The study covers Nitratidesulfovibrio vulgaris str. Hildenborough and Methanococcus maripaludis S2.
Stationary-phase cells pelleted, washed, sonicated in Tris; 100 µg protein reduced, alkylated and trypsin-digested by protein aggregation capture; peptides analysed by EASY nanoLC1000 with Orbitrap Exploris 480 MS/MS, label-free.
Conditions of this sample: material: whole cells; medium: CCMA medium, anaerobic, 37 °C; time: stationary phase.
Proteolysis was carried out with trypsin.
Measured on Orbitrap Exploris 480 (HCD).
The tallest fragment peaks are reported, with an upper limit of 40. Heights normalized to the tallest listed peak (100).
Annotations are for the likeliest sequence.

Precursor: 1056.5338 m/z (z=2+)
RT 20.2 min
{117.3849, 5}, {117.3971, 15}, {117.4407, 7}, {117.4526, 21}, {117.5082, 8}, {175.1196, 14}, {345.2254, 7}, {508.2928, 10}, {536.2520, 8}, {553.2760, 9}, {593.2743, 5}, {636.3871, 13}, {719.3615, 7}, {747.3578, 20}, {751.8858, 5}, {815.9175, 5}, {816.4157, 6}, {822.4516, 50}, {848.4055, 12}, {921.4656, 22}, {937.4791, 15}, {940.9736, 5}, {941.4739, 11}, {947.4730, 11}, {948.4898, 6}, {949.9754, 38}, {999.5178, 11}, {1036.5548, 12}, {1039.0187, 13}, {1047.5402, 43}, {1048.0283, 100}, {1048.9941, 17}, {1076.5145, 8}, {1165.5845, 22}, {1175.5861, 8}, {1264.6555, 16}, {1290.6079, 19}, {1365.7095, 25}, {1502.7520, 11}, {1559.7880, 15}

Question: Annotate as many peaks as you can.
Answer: 175.1196 (y1) | 345.2254 (y3) | 508.2928 (y4) | 636.3871 (y5) | 822.4516 (y7) | 937.4791 (y8) | 1036.5548 (y9) | 1165.5845 (y10) | 1264.6555 (y11) | 1365.7095 (y12) | 751.8858 (y13^2) | 1559.7880 (y14) | 815.9175 (y15^2) | 921.4656 (y17^2) | 949.9754 (y18^2) | 999.5178 (y19^2) | 553.2760 (b7) | 747.3578 (b9) | 848.4055 (b10) | 947.4730 (b11) | 1076.5145 (b12) | 1175.5861 (b13) | 1290.6079 (b14) | 940.9736 (y18-18^2) | 536.2520 (b7-17) | 593.2743 (b8-17) | 719.3615 (a9) | 1048.0283 (prec-17^2) | 816.4157 (y15^2 iso1) | 941.4739 (y18-18^2 iso1)

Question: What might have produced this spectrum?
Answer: GGVGPNAGHTVEVDGEKYGIR - 0.99

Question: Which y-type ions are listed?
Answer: y1, y3, y4, y5, y7, y8, y9, y10, y11, y12, y13, y14, y15, y17, y18 and y19.